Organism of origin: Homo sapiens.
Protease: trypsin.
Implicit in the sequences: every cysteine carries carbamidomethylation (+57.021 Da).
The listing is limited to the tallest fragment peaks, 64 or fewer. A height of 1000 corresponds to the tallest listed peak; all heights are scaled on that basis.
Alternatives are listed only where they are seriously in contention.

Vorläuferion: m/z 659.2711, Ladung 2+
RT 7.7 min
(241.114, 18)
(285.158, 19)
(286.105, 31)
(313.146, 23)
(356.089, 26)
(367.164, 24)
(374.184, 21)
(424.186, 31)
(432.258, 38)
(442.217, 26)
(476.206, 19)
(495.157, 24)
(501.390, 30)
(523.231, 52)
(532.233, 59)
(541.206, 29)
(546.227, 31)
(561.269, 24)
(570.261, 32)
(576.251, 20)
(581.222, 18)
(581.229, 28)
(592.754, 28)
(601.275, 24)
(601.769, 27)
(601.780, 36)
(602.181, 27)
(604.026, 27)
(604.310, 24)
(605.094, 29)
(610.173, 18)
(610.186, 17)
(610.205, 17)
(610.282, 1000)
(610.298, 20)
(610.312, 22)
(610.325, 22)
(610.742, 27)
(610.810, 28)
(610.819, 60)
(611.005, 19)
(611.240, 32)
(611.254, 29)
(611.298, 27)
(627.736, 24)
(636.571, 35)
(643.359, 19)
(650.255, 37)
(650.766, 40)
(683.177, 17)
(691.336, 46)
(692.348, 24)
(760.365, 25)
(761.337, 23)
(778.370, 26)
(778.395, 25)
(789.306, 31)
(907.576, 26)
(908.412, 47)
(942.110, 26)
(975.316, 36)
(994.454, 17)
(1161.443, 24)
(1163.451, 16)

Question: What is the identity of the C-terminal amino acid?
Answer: K (lysine).

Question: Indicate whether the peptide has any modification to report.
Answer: Reportable modification: yes; phosphorylation on S3.

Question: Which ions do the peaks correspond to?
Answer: y3 +REK (432.26), y5 +GD (604.31), y6 +S (691.34), y7 +S (778.37), y9 +SE (994.45), y10 +S[+79.9663] (1161.44), y10²⁺ (581.22), y7-H2O (760.37), y7-NH3 (761.34), y10-H3PO4²⁺ (532.23), b4-H3PO4 (313.15), prec-H3PO4²⁺ (610.28), prec-H2O²⁺ (650.26), prec-NH3²⁺ (650.77)

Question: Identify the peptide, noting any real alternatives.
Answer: GVS[+79.9663]SESSGDREK
Chance of being right: 90%
Alternative assignments: GVSS[+79.9663]ESSGDREK (10%)

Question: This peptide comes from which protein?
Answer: Splicing factor 3B subunit 2 (SF3B2, Q13435), residues 341 to 352.

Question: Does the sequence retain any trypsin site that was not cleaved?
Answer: Yes, 1; the enzyme did not cut after R10.